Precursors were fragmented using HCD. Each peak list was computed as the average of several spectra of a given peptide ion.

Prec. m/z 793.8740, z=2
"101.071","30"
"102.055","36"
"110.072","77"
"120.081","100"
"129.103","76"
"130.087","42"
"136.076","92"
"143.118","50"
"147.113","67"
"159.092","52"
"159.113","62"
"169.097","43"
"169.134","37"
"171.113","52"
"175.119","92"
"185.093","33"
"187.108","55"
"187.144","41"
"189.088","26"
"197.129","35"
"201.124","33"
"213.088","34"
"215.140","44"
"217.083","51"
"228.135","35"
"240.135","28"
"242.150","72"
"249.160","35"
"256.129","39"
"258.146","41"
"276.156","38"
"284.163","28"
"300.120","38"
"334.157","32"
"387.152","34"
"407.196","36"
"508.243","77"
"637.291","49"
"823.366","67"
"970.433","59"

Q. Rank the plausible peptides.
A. VSSETLFWETMEK (99%)

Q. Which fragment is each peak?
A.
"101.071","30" n/a
"102.055","36" Imm-E
"110.072","77" n/a
"120.081","100" Imm-F
"129.103","76" y1-H2O
"130.087","42" y1-NH3
"136.076","92" n/a
"143.118","50" n/a
"147.113","67" y1
"159.092","52" Imm-W
"159.113","62" a2
"169.097","43" b2-H2O
"169.134","37" n/a
"171.113","52" n/a
"175.119","92" n/a
"185.093","33" n/a
"187.108","55" b2
"187.144","41" TL-CO internal
"189.088","26" SE-CO internal
"197.129","35" TL-H2O internal
"201.124","33" n/a
"213.088","34" n/a
"215.140","44" TL internal
"217.083","51" SE internal
"228.135","35" n/a
"240.135","28" n/a
"242.150","72" n/a
"249.160","35" n/a
"256.129","39" b3-H2O
"258.146","41" y2-H2O
"276.156","38" y2
"284.163","28" n/a
"300.120","38" n/a
"334.157","32" FW internal
"387.152","34" n/a
"407.196","36" y3
"508.243","77" y4
"637.291","49" y5
"823.366","67" y6
"970.433","59" y7

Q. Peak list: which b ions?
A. b2.

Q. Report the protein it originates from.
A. ATP phosphoribosyltransferase (hisG, P60757), residues 268 to 280.

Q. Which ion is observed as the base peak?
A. What appears at m/z 120.081 is Imm-F, namely the immonium ion of phenylalanine.